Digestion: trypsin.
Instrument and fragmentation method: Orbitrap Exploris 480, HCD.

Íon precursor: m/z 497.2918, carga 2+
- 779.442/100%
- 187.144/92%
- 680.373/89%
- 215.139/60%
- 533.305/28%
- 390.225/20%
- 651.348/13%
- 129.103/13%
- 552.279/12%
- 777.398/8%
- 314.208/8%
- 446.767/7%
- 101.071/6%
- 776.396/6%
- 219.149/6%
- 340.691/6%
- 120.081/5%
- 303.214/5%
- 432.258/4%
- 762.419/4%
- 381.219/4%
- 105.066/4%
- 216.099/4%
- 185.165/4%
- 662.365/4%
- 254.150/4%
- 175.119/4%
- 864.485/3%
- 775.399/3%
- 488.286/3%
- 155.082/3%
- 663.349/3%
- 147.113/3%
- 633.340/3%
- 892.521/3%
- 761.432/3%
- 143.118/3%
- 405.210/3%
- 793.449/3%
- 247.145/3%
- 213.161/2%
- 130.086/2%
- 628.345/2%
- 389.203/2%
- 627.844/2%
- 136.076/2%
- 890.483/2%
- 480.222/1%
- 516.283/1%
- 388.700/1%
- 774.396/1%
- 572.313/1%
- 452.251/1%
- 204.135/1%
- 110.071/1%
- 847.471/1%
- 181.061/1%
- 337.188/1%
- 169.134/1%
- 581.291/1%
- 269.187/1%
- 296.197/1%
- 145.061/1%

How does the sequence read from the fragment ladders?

The precursor at m/z 497.2918, charge 2+, has a neutral mass of 992.569 Da.

y series, reading in from the C-terminus, initial value water plus a proton (19.018):
y1 147.113: +128.095 = K
y2 303.214: +156.101 = R
y3 432.258: +129.044 = E
y4 533.305: +101.047 = T
y5 680.373: +147.068 = F
y6 779.442: +99.069 = V
y7 892.521: +113.079 = L/I
Delta mass, final y ion to intact peptide (MH+): 101.06 = T

The b series is read from the N-terminus and starts from a proton (1.007):
b2 215.139: +214.132 = tentatively L/I + T, order unknown
b3 314.208: +99.069 = V
b? 847.471: +533.263 = unidentified residues
How far from the last b ion to MH+ minus water? 128.09 = K

The peptide comes out as TLVFTERK, calculated mass 992.565 Da. Caveat: nothing in these steps tells L from I.

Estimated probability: 0.99
Fragment ions:
779.44,y6
187.14,a2
680.37,y5
215.14,b2
533.31,y4
390.23,y6^2
129.10,y1-18
314.21,b3
446.77,y7^2
219.15,int(VF-28)
340.69,y5^2
120.08,imm(F)
303.21,y2
432.26,y3
762.42,y6-17
381.22,y6-18^2
185.17,int(LV-28)
662.37,y5-18
488.29,p-18^2
663.35,y5-17
147.11,y1
892.52,y7
761.43,y6-18
247.15,int(VF)
213.16,int(LV)
130.09,y1-17
516.28,y4-17
847.47,b7
296.20,b3-18